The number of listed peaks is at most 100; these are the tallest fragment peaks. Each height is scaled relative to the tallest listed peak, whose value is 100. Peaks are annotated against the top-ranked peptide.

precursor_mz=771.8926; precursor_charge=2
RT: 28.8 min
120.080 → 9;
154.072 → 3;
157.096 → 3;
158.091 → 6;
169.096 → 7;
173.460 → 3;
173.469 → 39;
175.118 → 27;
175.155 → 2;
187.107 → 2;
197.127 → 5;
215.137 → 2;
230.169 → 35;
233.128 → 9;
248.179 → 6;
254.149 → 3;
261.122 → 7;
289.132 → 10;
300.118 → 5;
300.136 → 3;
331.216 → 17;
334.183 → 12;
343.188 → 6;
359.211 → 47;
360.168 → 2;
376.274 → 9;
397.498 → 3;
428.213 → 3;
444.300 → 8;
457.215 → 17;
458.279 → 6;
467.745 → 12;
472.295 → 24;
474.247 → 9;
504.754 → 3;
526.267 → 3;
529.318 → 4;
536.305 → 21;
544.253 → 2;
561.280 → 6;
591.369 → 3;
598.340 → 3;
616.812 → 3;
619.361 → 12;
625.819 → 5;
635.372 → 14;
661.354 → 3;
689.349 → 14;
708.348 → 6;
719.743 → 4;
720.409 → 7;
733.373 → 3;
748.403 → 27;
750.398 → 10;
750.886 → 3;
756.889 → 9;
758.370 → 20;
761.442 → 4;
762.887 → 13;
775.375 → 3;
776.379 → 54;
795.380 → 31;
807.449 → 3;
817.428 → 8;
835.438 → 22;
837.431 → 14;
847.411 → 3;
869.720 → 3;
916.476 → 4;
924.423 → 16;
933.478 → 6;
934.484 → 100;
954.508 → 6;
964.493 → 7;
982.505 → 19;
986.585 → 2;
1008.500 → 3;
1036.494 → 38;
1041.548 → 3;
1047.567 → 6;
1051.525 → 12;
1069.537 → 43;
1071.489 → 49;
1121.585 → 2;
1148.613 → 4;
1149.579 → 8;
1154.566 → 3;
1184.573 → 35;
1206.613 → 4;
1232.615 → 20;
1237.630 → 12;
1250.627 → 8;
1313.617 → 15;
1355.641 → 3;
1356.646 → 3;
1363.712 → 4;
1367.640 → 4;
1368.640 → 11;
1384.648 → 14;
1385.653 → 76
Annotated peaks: 1071.489 y9+, 359.211 b1+, 1069.537 b7+, 1184.573 y10+, 230.169 whole tag, 795.380 y7+, 175.118 y1+, 748.403 b4+, 472.295 b2+, 835.438 b5+, 982.505 b6+, 331.216 a1+, 924.423 y8+, 762.887 precursor-H2O++, 1237.630 b9+, 619.361 b3+, 1051.525 b7-H2O+, 289.132 y2-NH3+, 120.080 imm F, 474.247 y4+, 444.300 a2+, 817.428 b5-H2O+, 169.096 int. PA, 720.409 a4+, 964.493 b6-H2O+, 561.280 y5+, 708.348 y6+, 158.091 y1-NH3+, 954.508 a6+, 1041.548 a7+, 300.136 int. PAM, 591.369 a3+, 360.168 y3-NH3+, 544.253 y5-NH3+
Suggested sequence: (tmt)-EIFESFSPAMR (prob. 99%)
Elemental formula: C67[13C]4H108N15[15N]O20S
Calculated monoisotopic mass: 1541.7751 Da
Mass error: -2.9 ppm
Intensity explained: 44%
Precursor neutral mass: 1541.771 Da

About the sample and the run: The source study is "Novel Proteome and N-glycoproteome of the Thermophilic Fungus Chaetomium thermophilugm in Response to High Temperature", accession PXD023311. Sample: Thermochaetoides thermophila. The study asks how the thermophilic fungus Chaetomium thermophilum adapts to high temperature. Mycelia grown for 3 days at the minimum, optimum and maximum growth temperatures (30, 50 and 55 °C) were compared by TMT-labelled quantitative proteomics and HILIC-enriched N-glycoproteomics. Sample details: strain: CGMCC 3.17990; material: mycelium; medium: CCM medium; time: 3 days growth; temperature: 30, 50 and 55 °C mixed in one TMT set; fraction: 7. Protease used: trypsin. Spectra from Q Exactive Plus, fragmentation method HCD.